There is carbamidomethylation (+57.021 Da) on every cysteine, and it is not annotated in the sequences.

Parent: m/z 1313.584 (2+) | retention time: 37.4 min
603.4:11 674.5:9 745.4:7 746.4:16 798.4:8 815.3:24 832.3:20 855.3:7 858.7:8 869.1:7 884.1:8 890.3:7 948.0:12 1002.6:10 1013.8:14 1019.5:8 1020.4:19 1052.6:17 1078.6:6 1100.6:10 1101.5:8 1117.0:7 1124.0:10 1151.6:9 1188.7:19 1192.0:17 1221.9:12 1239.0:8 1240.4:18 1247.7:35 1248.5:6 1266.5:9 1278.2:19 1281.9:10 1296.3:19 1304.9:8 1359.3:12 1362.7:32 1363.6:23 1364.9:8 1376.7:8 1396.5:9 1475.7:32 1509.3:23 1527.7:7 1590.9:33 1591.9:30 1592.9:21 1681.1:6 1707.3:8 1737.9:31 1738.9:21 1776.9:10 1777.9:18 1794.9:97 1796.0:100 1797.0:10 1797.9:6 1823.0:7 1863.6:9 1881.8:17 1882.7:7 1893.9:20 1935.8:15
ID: DENNEMVGFDIDM[+15.9949]GNAIAEELGVK
Match confidence: confident, 99%
PTMs: oxidation on M13
Chemical formula: C109H172N28O43S2
Intensity explained: 62%
Backbone bonds with an ion: 12 of 23
From protein: Basic amino acid ABC transporter substrate-binding protein (B2M23_17540, A0AAC9W4E4)
Protein positions: 54-77
Taxon: Eubacterium limosum
Order not fixed by the main ion series: D1-E2, N3-M6, G14-A16, E19-K24
Assignments:
1796.0 → y17 13C
1794.9 → y17
1247.7 → y12
1590.9 → y15
1475.7 → y14
1362.7 → y13
1737.9 → y16
1591.9 → y15 13C
815.3 → b7-NH3
1363.6 → y13 13C
1738.9 → y16 13C
832.3 → b7
1893.9 → y18
1777.9 → y17-NH3
1192.0 → y22++
1881.8 → b17
1935.8 → b18-NH3
1100.6 → y11
1776.9 → y17-H2O
1151.6 → b10
674.5 → y6
1304.9 → prec-H2O++
1101.5 → y11 13C
858.7 → y8
1019.5 → b9-NH3
745.4 → y7
1882.7 → b17 13C
1248.5 → y12 13C

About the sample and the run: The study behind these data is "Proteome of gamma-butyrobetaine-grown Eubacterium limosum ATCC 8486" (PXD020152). Source organism: Eubacterium limosum. The sample: strain: ATCC 8486; genome: CP019962.1; material: cells; treatment: gamma-butyrobetaine as growth substrate; dose: 50 mM; medium: defined anaerobic low salt medium. Enzyme used for proteolysis: trypsin. Mass spectrometer: Orbitrap Fusion. MS2 resolution: low (0.5 m/z tolerance).